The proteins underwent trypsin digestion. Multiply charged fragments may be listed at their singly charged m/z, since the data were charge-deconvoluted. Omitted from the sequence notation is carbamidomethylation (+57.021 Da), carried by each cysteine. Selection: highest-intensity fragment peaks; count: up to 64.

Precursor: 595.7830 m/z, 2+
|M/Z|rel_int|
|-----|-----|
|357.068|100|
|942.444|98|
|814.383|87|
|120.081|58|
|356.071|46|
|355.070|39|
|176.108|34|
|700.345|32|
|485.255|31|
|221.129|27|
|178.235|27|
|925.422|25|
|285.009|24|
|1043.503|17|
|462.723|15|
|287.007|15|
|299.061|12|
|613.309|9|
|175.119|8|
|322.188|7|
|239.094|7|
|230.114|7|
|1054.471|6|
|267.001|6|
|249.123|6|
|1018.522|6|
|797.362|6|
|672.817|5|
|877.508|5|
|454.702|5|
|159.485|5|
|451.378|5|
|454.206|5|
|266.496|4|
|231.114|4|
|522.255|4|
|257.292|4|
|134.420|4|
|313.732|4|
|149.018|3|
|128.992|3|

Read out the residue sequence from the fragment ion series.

The precursor sits at m/z 595.7830 with charge 2+, so the neutral mass is 1189.551 Da.

With water plus a proton (19.018) as the starting point, the y ladder from the C-terminus reads:
y1 175.119: +156.101 = R
y2 322.188: +147.069 = F
y3 485.255: +163.067 = Y
y4 613.309: +128.054 = Q
y5 700.345: +87.036 = S
y6 814.383: +114.038 = N
y7 942.444: +128.061 = Q
y8 1043.503: +101.059 = T
Subtract the last y ion from the whole peptide (MH+): 147.06 = F

This spectrum was matched to FTQNSQYFR, which has a computed mass of 1189.552 Da.

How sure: 0.99
Peak identities: y_1 at 175.119; y_2 at 322.188; y_3 at 485.255; y_4 at 613.309; y_5 at 700.345; y_6 at 814.383; y_7 at 942.444; y_8 at 1043.503; y_8++ at 522.255; b_2 at 249.123; y_6-NH3 at 797.362; y_7-NH3 at 925.422; y_7-H2O++ at 462.723; b_2-H2O at 231.114; a_2 at 221.129; int. TQ at 230.114; imm. F at 120.081